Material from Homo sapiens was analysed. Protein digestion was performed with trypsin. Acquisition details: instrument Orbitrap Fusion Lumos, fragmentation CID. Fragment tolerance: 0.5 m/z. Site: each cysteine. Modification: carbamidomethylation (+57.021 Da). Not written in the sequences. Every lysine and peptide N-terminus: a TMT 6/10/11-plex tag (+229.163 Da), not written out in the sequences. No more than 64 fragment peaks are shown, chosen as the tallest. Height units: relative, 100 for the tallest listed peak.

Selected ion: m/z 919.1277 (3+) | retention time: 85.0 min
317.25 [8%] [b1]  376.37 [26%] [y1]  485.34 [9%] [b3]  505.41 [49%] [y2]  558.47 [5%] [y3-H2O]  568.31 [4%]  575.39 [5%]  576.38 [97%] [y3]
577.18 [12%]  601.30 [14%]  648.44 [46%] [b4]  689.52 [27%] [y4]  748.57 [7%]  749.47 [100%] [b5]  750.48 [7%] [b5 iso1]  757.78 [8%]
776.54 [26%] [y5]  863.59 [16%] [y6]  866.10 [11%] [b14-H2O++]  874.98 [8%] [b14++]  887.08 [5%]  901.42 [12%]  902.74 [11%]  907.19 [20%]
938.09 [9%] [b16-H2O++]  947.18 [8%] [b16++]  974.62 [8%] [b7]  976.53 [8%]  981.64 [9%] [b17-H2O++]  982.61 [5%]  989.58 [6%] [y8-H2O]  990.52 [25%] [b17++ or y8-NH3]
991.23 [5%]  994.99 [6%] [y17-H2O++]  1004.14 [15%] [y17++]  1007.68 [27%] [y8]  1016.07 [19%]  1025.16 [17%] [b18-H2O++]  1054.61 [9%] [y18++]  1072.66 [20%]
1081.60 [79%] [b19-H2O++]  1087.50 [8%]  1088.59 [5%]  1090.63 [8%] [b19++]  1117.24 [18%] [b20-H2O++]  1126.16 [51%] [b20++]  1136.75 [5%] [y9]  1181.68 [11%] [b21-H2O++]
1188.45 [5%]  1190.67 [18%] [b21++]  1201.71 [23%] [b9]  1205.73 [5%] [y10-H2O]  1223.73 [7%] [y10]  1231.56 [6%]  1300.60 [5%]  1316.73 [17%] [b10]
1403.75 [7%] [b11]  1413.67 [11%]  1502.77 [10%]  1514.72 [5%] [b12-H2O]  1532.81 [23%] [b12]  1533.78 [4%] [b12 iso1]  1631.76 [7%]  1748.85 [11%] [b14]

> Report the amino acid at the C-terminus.
K = lysine.

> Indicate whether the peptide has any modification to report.
None.

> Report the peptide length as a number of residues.
Length: 22 residues.

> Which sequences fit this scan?
SPAYTPQNLDSESESGSSIAEK
Assignment confidence: 0.99

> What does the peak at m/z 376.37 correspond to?
The peak at m/z 376.37 comes from y1, that is, the last residue (K), charge 1+.

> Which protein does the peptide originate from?
Mediator of RNA polymerase II transcription subunit 1 (MED1, Q15648), residues 1453 to 1474.

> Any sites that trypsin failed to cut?
No.